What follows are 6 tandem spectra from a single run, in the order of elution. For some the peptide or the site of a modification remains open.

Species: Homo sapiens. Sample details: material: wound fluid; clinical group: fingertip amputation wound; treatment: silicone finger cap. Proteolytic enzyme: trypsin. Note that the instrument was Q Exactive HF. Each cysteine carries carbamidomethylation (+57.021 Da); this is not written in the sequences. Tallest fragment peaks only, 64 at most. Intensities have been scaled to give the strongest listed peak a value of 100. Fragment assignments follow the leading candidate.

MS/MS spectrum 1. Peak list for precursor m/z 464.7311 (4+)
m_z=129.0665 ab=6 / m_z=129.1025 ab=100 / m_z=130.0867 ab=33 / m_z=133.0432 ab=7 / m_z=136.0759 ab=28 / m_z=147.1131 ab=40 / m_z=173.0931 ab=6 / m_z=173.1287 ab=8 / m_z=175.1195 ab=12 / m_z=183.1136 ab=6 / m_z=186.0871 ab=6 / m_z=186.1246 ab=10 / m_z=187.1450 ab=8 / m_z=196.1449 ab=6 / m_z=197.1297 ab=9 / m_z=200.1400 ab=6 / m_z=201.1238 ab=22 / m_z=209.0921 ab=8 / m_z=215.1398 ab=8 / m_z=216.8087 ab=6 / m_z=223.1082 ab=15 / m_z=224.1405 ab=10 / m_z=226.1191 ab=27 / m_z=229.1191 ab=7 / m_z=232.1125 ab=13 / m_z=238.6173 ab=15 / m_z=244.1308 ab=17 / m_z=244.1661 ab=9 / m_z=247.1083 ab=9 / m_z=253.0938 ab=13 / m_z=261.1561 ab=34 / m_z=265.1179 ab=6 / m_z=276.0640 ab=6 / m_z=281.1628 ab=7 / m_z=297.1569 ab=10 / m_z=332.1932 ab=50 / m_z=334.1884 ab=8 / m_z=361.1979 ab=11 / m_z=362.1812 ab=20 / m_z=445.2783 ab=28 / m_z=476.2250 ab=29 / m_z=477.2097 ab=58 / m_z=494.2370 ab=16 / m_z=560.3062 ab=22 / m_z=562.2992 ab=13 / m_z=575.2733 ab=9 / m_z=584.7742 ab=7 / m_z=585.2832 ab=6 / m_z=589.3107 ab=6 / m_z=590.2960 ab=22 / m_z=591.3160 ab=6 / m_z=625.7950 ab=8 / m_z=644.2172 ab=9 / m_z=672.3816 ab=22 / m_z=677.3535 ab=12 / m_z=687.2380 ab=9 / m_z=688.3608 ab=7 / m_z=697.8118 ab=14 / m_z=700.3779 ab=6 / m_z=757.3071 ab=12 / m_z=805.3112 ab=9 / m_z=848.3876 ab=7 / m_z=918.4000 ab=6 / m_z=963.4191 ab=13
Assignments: 147.11 (y1 +K); 261.16 (y2 +N); 332.19 (y3 +A); 445.28 (y4 +I); 560.31 (y5 +D); 688.36 (y6 +Q); 848.39 (y7 +C); 963.42 (y8 +D); 494.24 (b4); 584.77 (b10 2+); 129.10 (y1-H2O); 130.09 (y1-NH3); 244.13 (y2-NH3); 224.14 (b2-H2O); 361.20 (b3-H2O); 362.18 (b3-NH3); 476.23 (b4-H2O); 477.21 (b4-NH3); 238.62 (b4-H2O 2+); 589.31 (b5-H2O); 590.30 (b5-NH3); 697.81 (b12-NH3 2+); 186.09 (int. AN); 186.12 (int. GK); 187.15 (int. IT-CO); 197.13 (int. IT-H2O); 201.12 (int. DI-CO); 215.14 (int. IT); 229.12 (int. DI); 253.09 (int. HD); 276.06 (int. DC); 133.04 (immonium C(cam))
Candidates, best first: {"QIHDITGKDCQDIANK": "high"}

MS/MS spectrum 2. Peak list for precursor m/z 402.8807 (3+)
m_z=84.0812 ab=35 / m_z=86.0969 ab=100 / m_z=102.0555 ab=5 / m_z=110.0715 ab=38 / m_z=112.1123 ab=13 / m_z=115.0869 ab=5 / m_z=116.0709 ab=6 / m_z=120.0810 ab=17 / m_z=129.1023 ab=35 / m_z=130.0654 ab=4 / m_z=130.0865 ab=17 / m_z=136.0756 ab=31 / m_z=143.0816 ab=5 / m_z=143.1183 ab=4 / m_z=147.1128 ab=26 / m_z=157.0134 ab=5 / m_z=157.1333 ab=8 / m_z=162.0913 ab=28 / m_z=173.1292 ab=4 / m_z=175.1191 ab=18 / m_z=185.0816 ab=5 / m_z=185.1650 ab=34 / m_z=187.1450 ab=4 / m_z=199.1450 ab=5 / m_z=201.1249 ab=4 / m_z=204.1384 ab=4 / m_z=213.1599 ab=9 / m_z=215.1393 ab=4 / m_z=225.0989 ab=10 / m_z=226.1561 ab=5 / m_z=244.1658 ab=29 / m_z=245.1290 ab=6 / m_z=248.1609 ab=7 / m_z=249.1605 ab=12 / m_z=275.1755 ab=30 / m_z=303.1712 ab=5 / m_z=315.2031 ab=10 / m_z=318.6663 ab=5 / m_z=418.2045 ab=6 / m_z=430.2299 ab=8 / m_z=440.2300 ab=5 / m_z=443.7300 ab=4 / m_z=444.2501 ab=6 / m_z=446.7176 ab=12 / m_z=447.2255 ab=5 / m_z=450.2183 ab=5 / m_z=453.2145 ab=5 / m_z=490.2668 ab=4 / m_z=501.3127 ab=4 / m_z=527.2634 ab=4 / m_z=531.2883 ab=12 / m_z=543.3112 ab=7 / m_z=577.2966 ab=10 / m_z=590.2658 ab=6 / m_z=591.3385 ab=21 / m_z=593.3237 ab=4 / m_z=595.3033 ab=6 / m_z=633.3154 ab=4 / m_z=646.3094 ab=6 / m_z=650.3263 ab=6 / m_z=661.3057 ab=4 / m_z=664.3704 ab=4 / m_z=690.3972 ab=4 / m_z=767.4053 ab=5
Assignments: 147.11 (y1 +K); 244.17 (y2 +P); 315.20 (y3 +A); 430.23 (y4 +D); 543.31 (y5 +I); 767.41 (y7 +SH); 303.17 (b2 +[+26.0157]-IY); 440.23 (b3 +H); 527.26 (b4 +S); 446.72 (b7 2+ +HID); 129.10 (y1-H2O); 130.09 (y1-NH3); 226.16 (y2-H2O); 443.73 (y8-H2O 2+); 646.31 (b5-H2O); 112.11 (a1); 275.18 (a2); 225.10 (int. HS); 84.08 (immonium K-NH3); 86.10 (immonium L/I); 110.07 (immonium H); 136.08 (immonium Y)
Candidates, best first: {"[+26.0157]-IYHSHIDAPK": "fairly high"}

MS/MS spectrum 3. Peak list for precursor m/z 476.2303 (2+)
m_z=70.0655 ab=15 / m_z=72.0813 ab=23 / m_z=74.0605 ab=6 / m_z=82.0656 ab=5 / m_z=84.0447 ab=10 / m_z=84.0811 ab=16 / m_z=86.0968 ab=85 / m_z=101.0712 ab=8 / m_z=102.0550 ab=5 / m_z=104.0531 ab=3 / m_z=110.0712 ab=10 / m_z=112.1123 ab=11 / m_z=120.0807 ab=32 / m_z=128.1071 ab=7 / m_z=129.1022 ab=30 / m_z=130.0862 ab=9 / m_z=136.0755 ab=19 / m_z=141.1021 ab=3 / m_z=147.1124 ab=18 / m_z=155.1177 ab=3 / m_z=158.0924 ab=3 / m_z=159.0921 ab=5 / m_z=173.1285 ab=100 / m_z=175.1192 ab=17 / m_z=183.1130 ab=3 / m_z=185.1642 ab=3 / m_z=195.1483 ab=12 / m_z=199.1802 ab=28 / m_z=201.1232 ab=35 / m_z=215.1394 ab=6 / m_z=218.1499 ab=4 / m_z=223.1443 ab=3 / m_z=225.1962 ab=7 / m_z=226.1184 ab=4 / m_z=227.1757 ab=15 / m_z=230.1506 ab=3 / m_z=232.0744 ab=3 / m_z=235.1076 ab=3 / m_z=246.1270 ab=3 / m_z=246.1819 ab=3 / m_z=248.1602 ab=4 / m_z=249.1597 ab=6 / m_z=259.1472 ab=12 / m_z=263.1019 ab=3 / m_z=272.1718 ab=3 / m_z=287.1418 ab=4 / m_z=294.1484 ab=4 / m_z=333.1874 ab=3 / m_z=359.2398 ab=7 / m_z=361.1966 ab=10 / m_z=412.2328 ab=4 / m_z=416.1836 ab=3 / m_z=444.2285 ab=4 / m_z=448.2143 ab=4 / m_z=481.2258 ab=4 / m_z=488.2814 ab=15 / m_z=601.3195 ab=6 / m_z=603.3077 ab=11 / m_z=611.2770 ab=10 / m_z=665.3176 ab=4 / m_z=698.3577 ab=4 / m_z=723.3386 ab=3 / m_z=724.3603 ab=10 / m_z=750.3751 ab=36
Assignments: 147.11 (y1 +K); 294.15 (y2 +M[+15.9949]); 665.32 (y5 +EEI); 287.14 (b2 +[+42.0106]-ML); 416.18 (b3 +E); 129.10 (y1-H2O); 130.09 (y1-NH3); 230.15 (y2-CH4SO); 601.32 (y5-CH4SO); 259.15 (a2); 444.23 (p-CH4SO 2+); 84.04 (immonium E-H2O); 84.08 (immonium K-NH3); 86.10 (immonium L/I); 102.06 (immonium E); 104.05 (immonium M)
Candidates, best first: {"[+42.0106]-MLEEIM[+15.9949]K": "very low"}

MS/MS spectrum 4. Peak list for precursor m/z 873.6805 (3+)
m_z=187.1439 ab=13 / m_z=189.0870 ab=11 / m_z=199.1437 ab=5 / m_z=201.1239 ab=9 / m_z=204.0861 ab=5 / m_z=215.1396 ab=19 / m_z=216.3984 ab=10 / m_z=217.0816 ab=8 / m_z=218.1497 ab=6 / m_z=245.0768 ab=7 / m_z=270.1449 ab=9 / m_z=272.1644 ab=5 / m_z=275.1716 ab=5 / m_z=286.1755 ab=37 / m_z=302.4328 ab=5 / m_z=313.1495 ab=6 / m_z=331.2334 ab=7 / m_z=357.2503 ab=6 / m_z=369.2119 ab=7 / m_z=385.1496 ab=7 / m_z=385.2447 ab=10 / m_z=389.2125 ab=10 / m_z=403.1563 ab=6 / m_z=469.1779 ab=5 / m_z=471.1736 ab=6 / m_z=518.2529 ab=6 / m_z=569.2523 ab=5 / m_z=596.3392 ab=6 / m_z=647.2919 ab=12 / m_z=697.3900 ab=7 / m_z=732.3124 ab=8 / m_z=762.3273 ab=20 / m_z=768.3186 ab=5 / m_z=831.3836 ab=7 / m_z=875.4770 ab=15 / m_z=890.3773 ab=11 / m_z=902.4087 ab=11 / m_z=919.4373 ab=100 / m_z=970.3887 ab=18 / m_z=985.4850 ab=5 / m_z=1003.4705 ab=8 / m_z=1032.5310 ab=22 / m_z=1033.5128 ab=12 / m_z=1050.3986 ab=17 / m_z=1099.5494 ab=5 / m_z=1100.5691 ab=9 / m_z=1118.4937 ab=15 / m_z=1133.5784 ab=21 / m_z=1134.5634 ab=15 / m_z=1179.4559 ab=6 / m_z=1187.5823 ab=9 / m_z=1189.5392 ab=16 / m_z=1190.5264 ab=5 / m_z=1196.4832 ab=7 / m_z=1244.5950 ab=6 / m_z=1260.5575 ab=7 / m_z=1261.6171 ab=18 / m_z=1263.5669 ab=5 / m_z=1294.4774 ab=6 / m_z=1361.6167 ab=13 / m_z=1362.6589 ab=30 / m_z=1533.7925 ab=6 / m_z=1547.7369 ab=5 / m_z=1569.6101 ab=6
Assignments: 275.17 (y2 +QK); 389.21 (y3 +N); 518.25 (y4 +E); 647.29 (y5 +E); 762.33 (y6 +D); 890.38 (y7 +Q); 1050.40 (y8 +C); 1179.46 (y9 +E); 1294.48 (y10 +D); 217.08 (b2 +DT); 403.16 (b3 +W); 768.32 (b6 +VEH); 970.39 (b7 +W[+15.9949]); 1196.48 (b9 +PE); 1569.61 (b12 +EDE); 385.15 (b3-H2O); 189.09 (a2); 469.18 (int. EHW[+15.9949])
Candidates, best first: {"DTWVEHW[+15.9949]PEEDECQDEENQK": "medium"}

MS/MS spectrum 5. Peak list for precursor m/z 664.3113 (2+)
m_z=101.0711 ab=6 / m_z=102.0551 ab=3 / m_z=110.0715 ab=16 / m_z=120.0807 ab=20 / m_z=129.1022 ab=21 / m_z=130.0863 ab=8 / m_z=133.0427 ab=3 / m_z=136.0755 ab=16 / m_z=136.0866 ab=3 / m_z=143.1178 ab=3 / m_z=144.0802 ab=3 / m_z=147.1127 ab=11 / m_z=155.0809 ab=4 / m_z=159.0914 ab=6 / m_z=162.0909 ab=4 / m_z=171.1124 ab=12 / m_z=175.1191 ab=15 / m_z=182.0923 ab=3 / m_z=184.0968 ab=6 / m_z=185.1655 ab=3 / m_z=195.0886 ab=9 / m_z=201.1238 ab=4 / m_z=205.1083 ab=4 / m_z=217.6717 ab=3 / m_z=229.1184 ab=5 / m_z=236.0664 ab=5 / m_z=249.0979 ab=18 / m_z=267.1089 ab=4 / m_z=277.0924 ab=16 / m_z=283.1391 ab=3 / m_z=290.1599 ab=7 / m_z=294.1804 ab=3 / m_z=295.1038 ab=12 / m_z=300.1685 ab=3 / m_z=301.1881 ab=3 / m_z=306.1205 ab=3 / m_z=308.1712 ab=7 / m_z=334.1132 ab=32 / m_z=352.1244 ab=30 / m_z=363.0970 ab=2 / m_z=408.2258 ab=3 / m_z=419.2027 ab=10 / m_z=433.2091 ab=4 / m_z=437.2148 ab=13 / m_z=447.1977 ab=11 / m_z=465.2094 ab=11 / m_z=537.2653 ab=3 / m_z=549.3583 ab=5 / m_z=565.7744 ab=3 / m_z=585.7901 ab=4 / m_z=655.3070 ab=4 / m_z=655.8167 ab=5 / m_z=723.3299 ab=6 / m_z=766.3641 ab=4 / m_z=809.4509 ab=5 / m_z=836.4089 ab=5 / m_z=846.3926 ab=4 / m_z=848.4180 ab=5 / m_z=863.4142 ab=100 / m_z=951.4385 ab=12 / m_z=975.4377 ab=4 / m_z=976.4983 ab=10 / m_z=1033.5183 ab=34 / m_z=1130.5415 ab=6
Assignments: 175.12 (y1 +R); 766.36 (y6); 863.41 (y7 +P); 976.50 (y8 +L); 1033.52 (y9 +G); 585.79 (y10 2+ +H); 295.10 (b2 +[+42.0106]-DH); 352.12 (b3 +G); 465.21 (b4 +L); 846.39 (y7-NH3); 277.09 (b2-H2O); 334.11 (b3-H2O); 447.20 (b4-H2O); 267.11 (a2); 437.21 (a4); 655.31 (p-H2O 2+); 143.12 (int. GL-CO); 155.08 (int. PG); 171.11 (int. GL); 195.09 (int. HG); 308.17 (int. HGL); 110.07 (immonium H); 136.08 (immonium Y); 159.09 (immonium W)
Candidates, best first: {"[+42.0106]-DHGLPGYNAWR": "medium"}

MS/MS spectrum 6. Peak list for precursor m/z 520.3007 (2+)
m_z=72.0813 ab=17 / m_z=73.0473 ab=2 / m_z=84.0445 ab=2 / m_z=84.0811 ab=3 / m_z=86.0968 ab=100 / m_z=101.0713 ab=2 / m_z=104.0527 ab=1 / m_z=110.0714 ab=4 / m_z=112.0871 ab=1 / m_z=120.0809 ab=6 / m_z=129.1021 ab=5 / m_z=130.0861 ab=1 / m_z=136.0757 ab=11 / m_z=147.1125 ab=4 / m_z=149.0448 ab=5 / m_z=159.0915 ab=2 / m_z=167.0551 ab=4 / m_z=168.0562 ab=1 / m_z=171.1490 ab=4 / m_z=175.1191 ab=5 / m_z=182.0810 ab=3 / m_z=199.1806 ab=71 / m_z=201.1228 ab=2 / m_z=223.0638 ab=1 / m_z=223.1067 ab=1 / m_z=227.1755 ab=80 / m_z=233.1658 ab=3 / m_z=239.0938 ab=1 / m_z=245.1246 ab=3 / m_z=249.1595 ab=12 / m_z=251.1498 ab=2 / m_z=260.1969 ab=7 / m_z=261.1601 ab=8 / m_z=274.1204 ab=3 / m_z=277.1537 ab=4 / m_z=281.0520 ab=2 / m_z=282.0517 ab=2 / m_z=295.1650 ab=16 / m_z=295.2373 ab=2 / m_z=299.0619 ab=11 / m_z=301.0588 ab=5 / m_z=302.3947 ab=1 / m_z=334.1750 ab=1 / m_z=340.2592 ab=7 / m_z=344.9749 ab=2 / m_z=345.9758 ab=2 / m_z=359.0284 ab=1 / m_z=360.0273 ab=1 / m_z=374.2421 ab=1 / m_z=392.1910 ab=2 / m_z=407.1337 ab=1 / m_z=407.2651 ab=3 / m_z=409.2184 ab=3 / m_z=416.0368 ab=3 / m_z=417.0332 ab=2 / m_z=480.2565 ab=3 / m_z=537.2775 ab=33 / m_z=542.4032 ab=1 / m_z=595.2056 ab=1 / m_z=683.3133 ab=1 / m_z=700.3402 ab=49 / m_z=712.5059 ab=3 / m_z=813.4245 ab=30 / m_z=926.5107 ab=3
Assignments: nothing assigned
Candidates, best first: no peptide assigned